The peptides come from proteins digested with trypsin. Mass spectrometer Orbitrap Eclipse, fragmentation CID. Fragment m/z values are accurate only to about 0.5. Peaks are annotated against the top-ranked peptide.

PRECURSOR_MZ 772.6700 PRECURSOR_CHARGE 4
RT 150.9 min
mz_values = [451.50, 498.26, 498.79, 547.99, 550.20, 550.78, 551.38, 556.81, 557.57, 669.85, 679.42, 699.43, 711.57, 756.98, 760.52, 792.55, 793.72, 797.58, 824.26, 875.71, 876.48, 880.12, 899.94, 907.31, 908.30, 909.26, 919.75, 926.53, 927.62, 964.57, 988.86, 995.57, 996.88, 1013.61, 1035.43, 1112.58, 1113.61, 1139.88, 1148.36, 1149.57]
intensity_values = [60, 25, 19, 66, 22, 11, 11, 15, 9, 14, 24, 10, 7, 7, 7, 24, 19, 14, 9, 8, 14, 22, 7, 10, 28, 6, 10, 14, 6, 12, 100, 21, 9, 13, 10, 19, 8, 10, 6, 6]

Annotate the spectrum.
y(1) = 451.50; y(2) = 550.20; y(3) = 679.42; y(4) = 792.55; y(15)(2+) = 988.86; b(4) = 797.58; b(5) = 926.53; b(6) = 1013.61; b(7) = 1112.58; b(16)(2+) = 1035.43; b(6)-H2O = 995.57; b(18)-H2O(2+) = 1139.88; b(5) iso1 = 927.62; b(7) iso1 = 1113.61

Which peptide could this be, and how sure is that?
  [+304.2071]-VFFVESVC[+57.0215]DDPDVIAANILEVK[+304.2071] (0.99)

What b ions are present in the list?
b4, b5, b6, b7 and b16.